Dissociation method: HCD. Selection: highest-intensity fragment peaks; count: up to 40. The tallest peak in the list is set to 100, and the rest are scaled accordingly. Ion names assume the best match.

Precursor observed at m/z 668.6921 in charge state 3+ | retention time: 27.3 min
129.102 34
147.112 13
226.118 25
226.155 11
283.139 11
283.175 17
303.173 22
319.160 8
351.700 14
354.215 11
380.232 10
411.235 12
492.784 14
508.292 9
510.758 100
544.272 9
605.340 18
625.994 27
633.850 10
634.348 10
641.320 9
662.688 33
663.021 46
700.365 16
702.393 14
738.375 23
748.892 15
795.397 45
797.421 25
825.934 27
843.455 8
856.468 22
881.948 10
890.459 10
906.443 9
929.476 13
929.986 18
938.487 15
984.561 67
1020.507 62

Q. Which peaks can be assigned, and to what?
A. 147.112 (y1 +K), 319.160 (y3 +GD), 544.272 (y5 +PQ), 641.320 (y6 +P), 738.375 (y7 +P), 795.397 (y8 +G), 1020.507 (y10 +PQ), 510.758 (y10 2+), 700.365 (y14 2+), 748.892 (y15 2+ +P), 797.421 (y16 2+ +P), 825.934 (y17 2+ +G), 938.487 (y19 2+ +PQ), 625.994 (y19 3+), 226.155 (b2 +KP), 354.215 (b3 +Q), 411.235 (b4 +G), 508.292 (b5 +P), 605.340 (b6 +P), 303.173 (b6 2+), 702.393 (b7 +P), 351.700 (b7 2+), 856.468 (b9 +PG), 984.561 (b10 +K), 492.784 (b10 2+), 633.850 (b13 2+ +PQG), 843.455 (b17 2+), 929.476 (b19 2+ +GD), 129.102 (y1-H2O), 662.688 (precursor-H2O 3+), 663.021 (precursor-NH3 3+), 226.118 (int. PQ), 283.139 (int. PQG), 283.175 (int. PGK), 380.232 (int. PPGK), 634.348 (b13 2+ M+1)

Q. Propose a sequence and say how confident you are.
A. {"KPQGPPPPGKPQGPPPQGDK": 0.99}